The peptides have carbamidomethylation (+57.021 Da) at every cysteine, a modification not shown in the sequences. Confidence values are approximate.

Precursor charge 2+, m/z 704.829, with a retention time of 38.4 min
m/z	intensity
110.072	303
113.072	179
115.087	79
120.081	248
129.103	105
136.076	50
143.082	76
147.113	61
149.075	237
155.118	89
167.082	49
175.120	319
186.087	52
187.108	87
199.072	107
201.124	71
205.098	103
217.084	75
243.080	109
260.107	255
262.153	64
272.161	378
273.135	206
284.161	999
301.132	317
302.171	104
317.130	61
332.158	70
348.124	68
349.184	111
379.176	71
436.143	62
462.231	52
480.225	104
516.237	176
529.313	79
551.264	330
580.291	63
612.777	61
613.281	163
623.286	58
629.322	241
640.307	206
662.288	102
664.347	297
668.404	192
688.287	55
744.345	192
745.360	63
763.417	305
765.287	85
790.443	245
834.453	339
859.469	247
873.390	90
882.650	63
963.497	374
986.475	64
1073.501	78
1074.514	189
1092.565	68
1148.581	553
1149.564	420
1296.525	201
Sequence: MQGQ(+0.98)EAVLAMSSR
How sure: 50%
Could also be: MQGQEAVLAMSSR with an M+1 precursor (prob. 35%)
Either deamidation, or the instrument picked a heavier isotope.
Protein: Splicing factor 3B subunit 3 (SF3B3, Q15393) | Residues: 706-718
Fragment assignments for the leading candidate: 175.12 y1 | 243.08 b2-NH3 | 260.11 b2 | 262.15 y2 | 317.13 b3 | 332.16 y3-NH3 | 349.18 y3 | 480.23 y4 | 551.26 y5 | 664.35 y6 | 763.42 y7 | 834.45 y8 | 963.50 y9 | 1149.56 y11

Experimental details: Species of origin: Homo sapiens. The peptides come from proteins digested with trypsin. How were the ions fragmented? By HCD.